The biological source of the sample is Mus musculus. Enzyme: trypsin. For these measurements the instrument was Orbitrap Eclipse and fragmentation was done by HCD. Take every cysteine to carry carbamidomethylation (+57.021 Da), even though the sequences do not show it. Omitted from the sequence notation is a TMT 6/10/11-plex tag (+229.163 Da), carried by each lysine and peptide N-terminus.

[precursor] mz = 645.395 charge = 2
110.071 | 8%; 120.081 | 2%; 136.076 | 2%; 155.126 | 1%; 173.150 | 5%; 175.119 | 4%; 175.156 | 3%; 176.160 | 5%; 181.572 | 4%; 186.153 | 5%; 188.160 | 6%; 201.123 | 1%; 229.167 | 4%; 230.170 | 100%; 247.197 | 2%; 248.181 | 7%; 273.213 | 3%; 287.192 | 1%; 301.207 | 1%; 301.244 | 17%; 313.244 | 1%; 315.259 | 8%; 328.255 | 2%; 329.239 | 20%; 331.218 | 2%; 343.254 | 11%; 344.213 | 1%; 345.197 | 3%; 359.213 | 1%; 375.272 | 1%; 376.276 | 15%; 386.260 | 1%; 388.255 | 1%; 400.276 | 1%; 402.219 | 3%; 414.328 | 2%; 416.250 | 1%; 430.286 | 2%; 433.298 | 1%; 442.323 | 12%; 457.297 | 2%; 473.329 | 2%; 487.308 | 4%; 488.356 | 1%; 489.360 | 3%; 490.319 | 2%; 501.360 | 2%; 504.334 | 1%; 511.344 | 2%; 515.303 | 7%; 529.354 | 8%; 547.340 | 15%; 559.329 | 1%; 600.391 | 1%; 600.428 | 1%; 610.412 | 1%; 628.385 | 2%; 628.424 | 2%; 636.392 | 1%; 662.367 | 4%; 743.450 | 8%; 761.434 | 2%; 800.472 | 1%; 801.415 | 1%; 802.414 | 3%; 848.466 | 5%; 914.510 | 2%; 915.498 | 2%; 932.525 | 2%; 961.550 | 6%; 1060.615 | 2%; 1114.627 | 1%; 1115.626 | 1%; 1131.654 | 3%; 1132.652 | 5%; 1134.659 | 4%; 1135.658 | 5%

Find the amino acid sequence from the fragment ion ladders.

Given a precursor m/z of 645.395 and a charge of 2+, the neutral mass equals 1288.775 Da.

Series: y; read from: C-terminus; start: water plus a proton (19.018):
y1 376.276: +357.258 = K(+229.16)
y2 490.319: +114.043 = N
y3 547.340: +57.021 = G
y4 662.367: +115.027 = D
y5 761.434: +99.067 = V
y6 848.466: +87.032 = S
y7 961.550: +113.084 = L/I
From the final y ion to the full peptide (MH+): 328.23 = V with the terminal +229.16

b ladder as read from the N-terminus, with a proton (1.007) as the base:
b1 329.239: +328.232 = V with the terminal +229.16
b2 442.323: +113.084 = L/I
b3 529.354: +87.031 = S
b4 628.424: +99.070 = V
b5 743.450: +115.026 = D
b6 800.472: +57.022 = G
b7 914.510: +114.038 = N
MH+ less water exceeds the last b ion by 357.26, corresponding to K(+229.16)

The peptide VLSVDGNK is the match, with a theoretical mass of 1288.776 Da. Note that the steps do not separate L from I.

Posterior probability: 0.99
Interpreted peaks: whole tag at 230.170, b1 at 329.239, a1 at 301.244, y3 at 547.340, y1 at 376.276, b2 at 442.323, b5 at 743.450, b3 at 529.354, y7 at 961.550, y6 at 848.466, y4 at 662.367, a2 at 414.328, y5 at 761.434, y2 at 490.319, b3-H2O at 511.344, b4 at 628.424, b7 at 914.510, a3 at 501.360, parent-H2O++ at 636.392, b6 at 800.472, b4-H2O at 610.412, a4 at 600.428